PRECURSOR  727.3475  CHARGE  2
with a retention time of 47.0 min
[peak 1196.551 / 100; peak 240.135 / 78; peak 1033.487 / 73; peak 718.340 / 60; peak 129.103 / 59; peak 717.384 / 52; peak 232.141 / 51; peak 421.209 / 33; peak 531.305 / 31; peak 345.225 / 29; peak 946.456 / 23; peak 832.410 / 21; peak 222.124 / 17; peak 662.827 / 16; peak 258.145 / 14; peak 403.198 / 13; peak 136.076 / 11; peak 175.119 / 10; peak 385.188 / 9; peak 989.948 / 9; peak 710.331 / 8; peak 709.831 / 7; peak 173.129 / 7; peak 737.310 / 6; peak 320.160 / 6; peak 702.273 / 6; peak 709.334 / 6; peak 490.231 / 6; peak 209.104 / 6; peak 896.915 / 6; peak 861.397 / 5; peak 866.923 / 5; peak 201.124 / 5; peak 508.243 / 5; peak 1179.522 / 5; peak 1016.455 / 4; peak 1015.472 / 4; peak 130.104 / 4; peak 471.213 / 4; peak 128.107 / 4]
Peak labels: 136.076 is immonium Y; 175.119 is y1; 232.141 is y2; 240.135 is b2-H2O; 258.145 is b2; 345.225 is y3; 403.198 is b3-H2O; 421.209 is b3; 490.231 is b4-H2O; 508.243 is b4; 531.305 is y4; 662.827 is y10++; 717.384 is y5; 718.340 is parent-H2O++; 737.310 is b6; 832.410 is y6; 946.456 is y7; 1015.472 is y8-H2O; 1016.455 is y8-NH3; 1033.487 is y8; 1179.522 is y9-NH3; 1196.551 is y9
Proposed sequence: EKYSNDWWIGR
Certainty: very strong
Modified residues: none
Elemental formula: C67H92N18O19
Mass error: +1.3 ppm
Matched intensity: 79%
Cleavages seen: 10 of 10
Protein's organism: Homo sapiens
Residues whose order the peaks leave open: none

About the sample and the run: Sample species: Homo sapiens. Digestion was done with trypsin. The spectra were recorded with HCD fragmentation.